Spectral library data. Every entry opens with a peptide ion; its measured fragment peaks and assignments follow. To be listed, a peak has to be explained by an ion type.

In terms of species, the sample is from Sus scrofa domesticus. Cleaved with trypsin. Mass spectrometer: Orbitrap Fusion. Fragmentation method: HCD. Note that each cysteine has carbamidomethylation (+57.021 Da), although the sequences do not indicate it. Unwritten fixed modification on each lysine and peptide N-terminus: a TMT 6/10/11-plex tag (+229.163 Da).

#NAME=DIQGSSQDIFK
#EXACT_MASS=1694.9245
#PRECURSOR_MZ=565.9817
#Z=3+
      m/e    I(rel)       Ion
  101.071         5    imm(Q)
  120.081        17    imm(F)
  216.097         7    int SQ
  230.170        32 whole tag
  244.092        12    int QD
  331.124         6   int SQD
  345.197        22        b1
  376.275        75        y1
  430.285         8        a2
  458.281        26        b2
  523.343       100        y2
  558.344         6        a3
  586.339        29        b3
  636.427        17        y3
  643.360        28        b4
  702.397        10        a5
  712.381         8    b5-H2O
  730.392        21        b5
  751.453        15        y4
  799.414         6    b6-H2O
  817.424         7        b6
 1060.507        19        b8
Estimated confidence: 0.99

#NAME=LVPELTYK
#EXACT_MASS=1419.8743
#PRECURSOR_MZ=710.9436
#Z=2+
      m/e    I(rel)       Ion
  136.076         8    imm(Y)
  199.107         3 int PE-CO
  227.102         8    int PE
  230.170        83 whole tag
  315.259        32        a1
  340.186         4   int PEL
  343.254       100        b1
  376.276        30        y1
  414.328        21        a2
  442.323        59        b2
  539.339        17        y2
  640.386        18        y3
  668.418         7        b4
  753.471        13        y4
  781.501         6        b5
  961.555         4    y6-H2O
  979.565        79        y6
 1078.632        12        y7
Estimated confidence: 0.99

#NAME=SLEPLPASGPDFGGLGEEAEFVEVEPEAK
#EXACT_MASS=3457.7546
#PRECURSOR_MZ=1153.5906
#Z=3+
      m/e    I(rel)       Ion
  120.081         6    imm(F)
  187.071         4    int GE
  201.086         4    int EA
  227.102         3    int EP
  229.118         4    int VE
  230.170        24 whole tag
  270.108         4   int GPD
  317.202         7        b1
  376.275        25        y1
  430.286         8        b2
  447.312        23        y2
  525.230         7 int PASGPD
  531.334         6        a3
  559.328        43        b3
  576.356         4        y3
  656.381        12        b4
  673.407       100        y4
  741.469        18        a5
  769.464        77        b5
  784.438        13    y5-H2O
  802.449        35        y5
  901.518        19        y6
  909.558         5        a7
  937.554        24        b7
 1012.545         4    y7-H2O
 1024.587        11        b8
 1030.559        23        y7
 1081.607         8        b9
 1129.628         7        y8
 1276.695         5        y9
 1293.690         4       b11
Estimated confidence: 0.99

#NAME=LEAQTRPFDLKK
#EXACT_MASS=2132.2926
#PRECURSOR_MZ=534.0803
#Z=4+
      m/e    I(rel)       Ion
  230.170        78 whole tag
  343.254        17        b1
  360.155        13   int PFD
  376.276        26        y1
  423.812        70      y3++
  464.774        24      b6++
  472.297        42        b2
  481.325        20      y4++
  543.334        32        b3
  554.675        16    y10+++
  554.860        18      y5++
  603.386       100      y6++
  644.348        42      b9++
  653.386        14    b4-H2O
  671.390        23        b4
  672.922        10  y7-NH3++
  896.028        12     y11++
Estimated confidence: 0.99

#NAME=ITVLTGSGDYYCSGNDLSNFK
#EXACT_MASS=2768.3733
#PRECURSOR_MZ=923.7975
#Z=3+
      m/e    I(rel)       Ion
  120.081        11    imm(F)
  133.043        13 imm(C(cam))
  136.076        97    imm(Y)
  230.170       100 whole tag
  317.109        10  int GSGD
  343.254        14        b1
  374.131         9  int SGND
  376.276        84        y1
  444.302        19        b2
  523.344        33        y2
  543.371        38        b3
  637.386        26        y3
  656.454        48        b4
  724.419        62        y4
  757.503        30        b5
  814.523        10        b6
  837.503        20        y5
  901.560         9        b7
  952.529        13        y6
 1073.602        63        b9
 1123.592        10        y8
 1210.624        11        y9
 1236.665        21       b10
Estimated confidence: 0.99